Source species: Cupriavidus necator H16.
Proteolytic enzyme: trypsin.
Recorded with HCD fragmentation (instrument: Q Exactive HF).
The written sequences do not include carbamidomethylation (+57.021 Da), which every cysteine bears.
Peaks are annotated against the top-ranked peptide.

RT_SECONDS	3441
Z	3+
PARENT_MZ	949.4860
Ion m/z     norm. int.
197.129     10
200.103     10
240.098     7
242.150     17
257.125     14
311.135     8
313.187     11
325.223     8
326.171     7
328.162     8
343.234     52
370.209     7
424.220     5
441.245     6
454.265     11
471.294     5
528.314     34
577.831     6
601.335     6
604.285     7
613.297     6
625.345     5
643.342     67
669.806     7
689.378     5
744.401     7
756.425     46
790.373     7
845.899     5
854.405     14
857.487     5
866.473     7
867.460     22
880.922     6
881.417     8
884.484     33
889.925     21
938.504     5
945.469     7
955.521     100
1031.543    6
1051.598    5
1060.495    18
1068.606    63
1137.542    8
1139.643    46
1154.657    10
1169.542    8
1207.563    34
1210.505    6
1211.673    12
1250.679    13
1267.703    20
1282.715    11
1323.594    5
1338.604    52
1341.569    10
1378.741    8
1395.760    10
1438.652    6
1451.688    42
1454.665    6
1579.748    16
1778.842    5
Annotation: 343.234 y3+; 471.294 y4+; 528.314 y5+; 643.342 y6+; 756.425 y7+; 884.484 y8+; 955.521 y9+; 1068.606 y10+; 1139.643 y11+; 1267.703 y12+; 1395.760 y13+; 325.223 b3+; 454.265 b4+; 601.335 b5+; 945.469 b9+; 1060.495 b10+; 1207.563 b11+; 604.285 b11++; 1338.604 b12+; 669.806 b12++; 1451.688 b13+; 1579.748 b14+; 790.373 b14++; 854.405 b15++; 1778.842 b16+; 889.925 b16++; 867.460 y8-NH3+; 1250.679 y12-NH3+; 1378.741 y13-NH3+; 845.899 b15-NH3++; 880.922 b16-H2O++; 881.417 b16-NH3++; 197.129 internal PV; 200.103 internal QA; 242.150 internal LQ; 257.125 internal QQ; 313.187 internal QAI; 326.171 internal PVE; 328.162 internal QQA; 370.209 internal LQQ; 441.245 internal LQQA
Peptide: KPVEFGTADDFMLQQAIAQLN(deam)GQPVK [almost certain, 99%]
Modifications: deamidation on N21 | Mass error: +1.5 ppm | Bonds covered: 18 of 25 | Source protein: C-terminal processing peptidase-3, periplasmic (ctp, Q0KET9) | Organism: Cupriavidus necator | Measured neutral mass: 2845.436 Da